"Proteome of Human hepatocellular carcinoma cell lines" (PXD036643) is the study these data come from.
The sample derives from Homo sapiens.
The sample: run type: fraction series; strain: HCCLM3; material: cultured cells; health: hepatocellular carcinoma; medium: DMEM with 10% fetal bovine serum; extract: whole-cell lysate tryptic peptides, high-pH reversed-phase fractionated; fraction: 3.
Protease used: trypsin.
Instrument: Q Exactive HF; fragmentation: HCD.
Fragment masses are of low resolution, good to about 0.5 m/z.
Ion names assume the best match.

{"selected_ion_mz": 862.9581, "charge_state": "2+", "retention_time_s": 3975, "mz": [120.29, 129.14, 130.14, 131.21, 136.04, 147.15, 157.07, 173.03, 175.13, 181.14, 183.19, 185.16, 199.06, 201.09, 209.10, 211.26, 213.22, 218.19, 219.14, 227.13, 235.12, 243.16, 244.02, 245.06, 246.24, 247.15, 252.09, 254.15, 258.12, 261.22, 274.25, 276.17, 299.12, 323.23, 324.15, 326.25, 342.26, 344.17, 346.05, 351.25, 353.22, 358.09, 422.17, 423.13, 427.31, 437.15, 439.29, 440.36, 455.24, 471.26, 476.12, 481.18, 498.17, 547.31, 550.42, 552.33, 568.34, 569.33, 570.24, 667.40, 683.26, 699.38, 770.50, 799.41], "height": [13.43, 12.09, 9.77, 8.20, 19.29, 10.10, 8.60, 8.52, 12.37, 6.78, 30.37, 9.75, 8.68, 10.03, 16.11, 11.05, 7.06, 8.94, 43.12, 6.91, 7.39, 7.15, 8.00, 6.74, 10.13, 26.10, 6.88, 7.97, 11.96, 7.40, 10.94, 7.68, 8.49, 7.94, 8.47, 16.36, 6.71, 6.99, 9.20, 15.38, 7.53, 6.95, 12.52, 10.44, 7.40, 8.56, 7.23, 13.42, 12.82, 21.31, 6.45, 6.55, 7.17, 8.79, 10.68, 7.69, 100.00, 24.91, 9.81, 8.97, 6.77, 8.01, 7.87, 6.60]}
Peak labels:
147.15 → y1
218.19 → y2
471.26 → y5
568.34 → y6
247.15 → b2
129.14 → y1-H2O
201.09 → y2-NH3
299.12 → y3-H2O
550.42 → y6-H2O
342.26 → b3-H2O
439.29 → b4-H2O
552.33 → b5-H2O
219.14 → a2
667.40 → y7 or b6-H2O
569.33 → y6 isotope
Matches:
1. FVIPLDEDEVPPGVAK, firm
PTMs: none
Mass error: -0.9 ppm
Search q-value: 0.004
Taxon: Homo sapiens